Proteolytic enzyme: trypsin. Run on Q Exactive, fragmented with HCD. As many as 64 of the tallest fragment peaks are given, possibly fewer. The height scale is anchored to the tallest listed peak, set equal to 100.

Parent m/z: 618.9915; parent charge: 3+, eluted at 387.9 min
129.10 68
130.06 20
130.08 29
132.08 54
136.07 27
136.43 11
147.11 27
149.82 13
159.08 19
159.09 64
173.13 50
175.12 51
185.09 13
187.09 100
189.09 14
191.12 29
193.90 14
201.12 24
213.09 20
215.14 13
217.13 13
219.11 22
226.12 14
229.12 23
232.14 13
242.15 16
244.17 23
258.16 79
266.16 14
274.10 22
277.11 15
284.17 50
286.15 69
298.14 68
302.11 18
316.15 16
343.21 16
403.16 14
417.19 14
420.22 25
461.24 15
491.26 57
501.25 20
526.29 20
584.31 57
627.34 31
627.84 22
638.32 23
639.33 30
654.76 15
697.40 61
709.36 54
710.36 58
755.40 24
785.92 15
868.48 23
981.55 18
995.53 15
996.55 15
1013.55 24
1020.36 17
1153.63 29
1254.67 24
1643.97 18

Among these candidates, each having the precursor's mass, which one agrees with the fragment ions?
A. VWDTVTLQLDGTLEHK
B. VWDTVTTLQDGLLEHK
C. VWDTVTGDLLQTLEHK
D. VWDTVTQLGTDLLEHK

Option C: VWDTVTGDLLQTLEHK.

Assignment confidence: 99%
Assignments: y1 at 147.11; y2 at 284.17; y4 at 526.29; y5 at 627.34; y6 at 755.40; y7 at 868.48; y8 at 981.55; y10 at 1153.63; y11 at 1254.67; y11++ at 627.84; b2 at 286.15; y1-H2O at 129.10; y1-NH3 at 130.08; y2-H2O at 266.16; a2 at 258.16; int(TGD) at 274.10; int(DTV-H2O) at 298.14; int(DTV) at 316.15; int(WDT) at 403.16; imm W at 159.09
Another precursor seems to contribute: RDAAGLILDSMAFASTGR, charge 3, m/z 617.98; its peaks: y1 at 175.12; y2 at 232.14; y4 at 420.22; y5 at 491.26; b6 at 584.31; y6 at 638.32; b7 at 697.40; y7 at 709.36